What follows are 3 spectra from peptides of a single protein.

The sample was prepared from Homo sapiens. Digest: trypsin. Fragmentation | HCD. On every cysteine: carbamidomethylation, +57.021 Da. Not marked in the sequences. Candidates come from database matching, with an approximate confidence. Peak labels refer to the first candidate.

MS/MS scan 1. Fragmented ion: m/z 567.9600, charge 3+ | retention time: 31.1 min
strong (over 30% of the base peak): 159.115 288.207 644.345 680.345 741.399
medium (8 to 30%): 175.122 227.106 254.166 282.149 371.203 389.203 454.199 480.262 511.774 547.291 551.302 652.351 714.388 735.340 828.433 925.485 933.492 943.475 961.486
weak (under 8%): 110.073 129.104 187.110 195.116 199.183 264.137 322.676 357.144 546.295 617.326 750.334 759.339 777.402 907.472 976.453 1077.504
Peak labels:
y1 +R	175.122
y2 +L	288.207
y5 +SGD	547.291
y6 +P	644.345
y6++	322.676
y7 +P	741.399
y7++	371.203
y8 +S	828.433
y9 +P	925.485
y10++ +P	511.774
b2 +PR	254.166
b4 +PE	480.262
b5 +A	551.302
b6 +E	680.345
b7 +P	777.402
b7++	389.203
b9 +PS	961.486
y9-H2O	907.472
b9-H2O	943.475
a6	652.351
a9	933.492
PP internal	195.116
PE internal	227.106
PPS-H2O internal	264.137
PPS internal	282.149
PSGD internal	357.144
PPSGD internal	454.199
Best hit: PRPEAEPPSPPSGDLR
Posterior probability: 99%

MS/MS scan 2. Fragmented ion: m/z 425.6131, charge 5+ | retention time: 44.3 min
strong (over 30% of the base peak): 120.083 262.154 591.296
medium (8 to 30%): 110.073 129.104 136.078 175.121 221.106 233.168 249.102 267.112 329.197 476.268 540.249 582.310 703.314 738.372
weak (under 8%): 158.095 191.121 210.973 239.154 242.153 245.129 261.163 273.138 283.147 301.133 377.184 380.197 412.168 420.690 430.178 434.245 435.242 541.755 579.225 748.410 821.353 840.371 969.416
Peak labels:
y1 +R	175.121
y2 +S	262.154
y3 +D	377.184
y4 +Y	540.249
y5 +Y	703.314
y6 +H	840.371
y6++	420.690
y7 +E	969.416
y8++ +I	541.755
y1-NH3	158.095
y2-NH3	245.129
b2-H2O	239.154
FI-CO internal	233.168
EH-H2O internal	249.102
FI internal	261.163
EH internal	267.112
HY-CO internal	273.138
HY internal	301.133
IEH internal	380.197
EHY-H2O internal	412.168
EHY internal	430.178
HYYD internal	579.225
H immonium	110.073
F immonium	120.083
Y immonium	136.078
Best hit: KQKEYFAFIEHYYDSR
Posterior probability: 99%

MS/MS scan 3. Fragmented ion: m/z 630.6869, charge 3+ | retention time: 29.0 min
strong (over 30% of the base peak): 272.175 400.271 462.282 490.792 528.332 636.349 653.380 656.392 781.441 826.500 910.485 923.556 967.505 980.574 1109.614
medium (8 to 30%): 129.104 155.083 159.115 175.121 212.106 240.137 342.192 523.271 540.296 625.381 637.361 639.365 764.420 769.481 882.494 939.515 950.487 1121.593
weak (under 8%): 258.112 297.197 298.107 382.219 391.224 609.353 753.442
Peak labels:
y1 +R	175.121
y2 +P	272.175
y3 +K	400.271
y4 +Q	528.332
y5 +Q	656.392
y6 +L	769.481
y7 +G	826.500
y8 +P	923.556
y8++	462.282
y9 +G	980.574
y9++	490.792
y10 +E	1109.614
b3 +QGR	342.192
b5 +PT	540.296
b6 +L	653.380
b7 +Q	781.441
b7++	391.224
b8 +E	910.485
b9 +G	967.505
b11 +PG	1121.593
y5-NH3	639.365
b5-NH3	523.271
b6-NH3	636.349
b7-NH3	764.420
b7-H2O++	382.219
b9-NH3	950.487
a7	753.442
a8	882.494
a9	939.515
GP internal	155.083
GPG internal	212.106
QE internal	258.112
Best hit: QGRPTLQEGPGLQQKPR
Posterior probability: 99%

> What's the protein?
TBC1 domain family member 22A (TBC1D22A, Q8WUA7).

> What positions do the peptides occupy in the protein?
QGRPTLQEGPGLQQKPR (109-125), PRPEAEPPSPPSGDLR (124-139), KQKEYFAFIEHYYDSR (253-268).

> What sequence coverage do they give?
47 of 517 residues covered (9%).